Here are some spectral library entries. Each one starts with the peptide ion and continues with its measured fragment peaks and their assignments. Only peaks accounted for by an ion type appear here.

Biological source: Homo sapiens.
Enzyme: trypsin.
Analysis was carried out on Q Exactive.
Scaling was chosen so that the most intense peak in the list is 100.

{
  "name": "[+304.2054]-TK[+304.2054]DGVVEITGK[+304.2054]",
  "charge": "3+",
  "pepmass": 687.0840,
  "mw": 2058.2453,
  "data": [[102.055, 8, "immonium E"], [305.210, 32, "cleaved tag"], [406.254, 10, "b1"], [419.780, 18, "b2(2+)"], [451.315, 39, "y1"], [477.294, 100, "b3(2+)"], [505.806, 28, "b4(2+)"], [508.336, 28, "y2"], [555.339, 26, "b5(2+)"], [604.875, 17, "b6(2+)"], [605.357, 9, "int(K[+304.2054]DG)"], [609.384, 37, "y3"], [669.395, 38, "b7(2+)"], [722.467, 12, "y4"]]
}
ID confidence: confident

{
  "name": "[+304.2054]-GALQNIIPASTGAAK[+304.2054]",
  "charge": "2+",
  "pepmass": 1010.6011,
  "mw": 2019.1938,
  "data": [[141.102, 20, "int(PA-CO)"], [169.098, 4, "int(PA)"], [243.110, 4, "int(QN)"], [305.210, 25, "cleaved tag"], [362.231, 56, "b1"], [405.273, 35, "a2"], [433.269, 76, "b2"], [451.317, 65, "y1"], [518.359, 20, "a3"], [522.356, 17, "y2"], [546.352, 50, "b3"], [650.411, 14, "y4"], [674.414, 45, "b4"], [751.455, 4, "y5"], [788.456, 100, "b5"], [838.493, 12, "y6"], [873.548, 23, "a6"], [884.520, 4, "b6-NH3"], [901.538, 83, "b6"], [988.567, 8, "y8-H2O"], [997.599, 3, "b7-NH3"], [1006.579, 69, "y8"], [1014.622, 59, "b7"], [1119.663, 13, "y9"]]
}
ID confidence: confident